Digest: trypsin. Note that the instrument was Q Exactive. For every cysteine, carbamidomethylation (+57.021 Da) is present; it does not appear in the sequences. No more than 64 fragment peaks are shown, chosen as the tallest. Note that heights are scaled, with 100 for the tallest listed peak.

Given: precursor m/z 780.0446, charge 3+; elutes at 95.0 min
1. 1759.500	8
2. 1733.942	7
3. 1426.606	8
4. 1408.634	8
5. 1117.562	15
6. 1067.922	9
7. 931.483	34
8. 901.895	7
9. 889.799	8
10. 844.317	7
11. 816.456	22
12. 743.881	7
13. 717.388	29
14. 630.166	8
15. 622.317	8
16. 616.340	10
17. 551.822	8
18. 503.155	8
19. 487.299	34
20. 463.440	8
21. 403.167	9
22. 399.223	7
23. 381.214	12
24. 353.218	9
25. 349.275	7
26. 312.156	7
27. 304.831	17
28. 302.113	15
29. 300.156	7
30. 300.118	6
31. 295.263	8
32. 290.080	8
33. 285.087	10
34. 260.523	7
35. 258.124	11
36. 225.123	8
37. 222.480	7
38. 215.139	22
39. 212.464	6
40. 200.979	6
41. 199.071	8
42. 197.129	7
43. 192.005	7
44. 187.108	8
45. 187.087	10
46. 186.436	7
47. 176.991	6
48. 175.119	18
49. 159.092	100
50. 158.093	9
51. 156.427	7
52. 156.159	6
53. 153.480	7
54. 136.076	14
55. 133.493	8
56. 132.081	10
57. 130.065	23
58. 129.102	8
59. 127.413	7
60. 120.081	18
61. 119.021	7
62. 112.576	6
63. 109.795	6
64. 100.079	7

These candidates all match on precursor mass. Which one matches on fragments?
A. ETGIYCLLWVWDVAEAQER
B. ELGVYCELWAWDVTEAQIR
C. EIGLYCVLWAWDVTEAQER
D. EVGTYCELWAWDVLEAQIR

Best fit: B
Matches (b and y ions) = 1 for A, 9 for B, 2 for C and 3 for D.

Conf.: confident
Peak assignments:
* 136.08 = imm(Y)
* 158.09 = y1-NH3
* 159.09 = imm(W)
* 175.12 = y1
* 215.14 = a2
* 225.12 = b2-H2O
* 258.12 = internal WA
* 290.08 = internal CE
* 300.16 = b3
* 302.11 = internal WD
* 381.21 = b4-H2O
* 399.22 = b4
* 403.17 = internal CEL
* 487.30 = y4
* 616.34 = y5
* 717.39 = y6
* 816.46 = y7
* 931.48 = y8
* 1117.56 = y9